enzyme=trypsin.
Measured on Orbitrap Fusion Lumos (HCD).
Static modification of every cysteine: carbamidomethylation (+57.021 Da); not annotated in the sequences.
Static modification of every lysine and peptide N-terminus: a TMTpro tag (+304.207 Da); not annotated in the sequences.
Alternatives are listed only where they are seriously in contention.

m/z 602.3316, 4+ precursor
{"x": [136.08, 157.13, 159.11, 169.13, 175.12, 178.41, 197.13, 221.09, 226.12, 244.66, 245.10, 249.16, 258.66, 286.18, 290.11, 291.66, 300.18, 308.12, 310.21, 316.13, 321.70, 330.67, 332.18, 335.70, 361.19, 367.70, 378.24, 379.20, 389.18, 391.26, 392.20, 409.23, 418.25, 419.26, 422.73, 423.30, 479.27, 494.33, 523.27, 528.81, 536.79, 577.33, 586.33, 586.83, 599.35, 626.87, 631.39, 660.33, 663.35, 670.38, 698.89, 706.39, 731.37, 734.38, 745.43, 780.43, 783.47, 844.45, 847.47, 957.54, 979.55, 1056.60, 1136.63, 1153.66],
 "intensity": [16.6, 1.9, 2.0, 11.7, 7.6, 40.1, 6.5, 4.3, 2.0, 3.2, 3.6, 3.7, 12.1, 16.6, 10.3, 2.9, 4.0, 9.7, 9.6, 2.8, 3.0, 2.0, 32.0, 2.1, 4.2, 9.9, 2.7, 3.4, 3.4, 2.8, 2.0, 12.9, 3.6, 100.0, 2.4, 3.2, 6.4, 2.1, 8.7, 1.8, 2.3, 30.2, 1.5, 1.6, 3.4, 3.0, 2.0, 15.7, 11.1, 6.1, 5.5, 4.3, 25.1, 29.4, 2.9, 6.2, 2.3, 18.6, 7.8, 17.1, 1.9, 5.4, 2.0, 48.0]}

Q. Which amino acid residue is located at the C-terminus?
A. That is arginine (R).

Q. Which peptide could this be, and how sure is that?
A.
1. NPM[+15.9949]ALYGSVPVLLAHNPHR | 0.98

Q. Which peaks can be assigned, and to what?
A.
imm Y	136.08
int(VP-CO)	169.13
y1	175.12
int(VP)	197.13
int(YG)	221.09
int(PM[+15.9949])	245.10
int(YGS-H2O)	290.11
int(YGS)	308.12
int(PVL)	310.21
int(PM[+15.9949]A)	316.13
y5^2	330.67
a1	391.26
y3-NH3	392.20
y3	409.23
b1	419.26
y7^2	422.73
int(PVLL)	423.30
y8^2	479.27
int(PVLLA)	494.33
y4	523.27
y9^2	528.81
y10^2	577.33
b3-CH4SO	599.35
y11^2	626.87
int(PVLLAH)	631.39
y5	660.33
b3	663.35
y12^2	670.38
y13^2	698.89
a4	706.39
y6	731.37
b4	734.38
y14^2	780.43
b5-CH4SO	783.47
y7	844.45
b5	847.47
y8	957.54
y9	1056.60
y10-NH3	1136.63
y10	1153.66

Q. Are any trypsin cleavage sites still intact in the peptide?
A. There are none.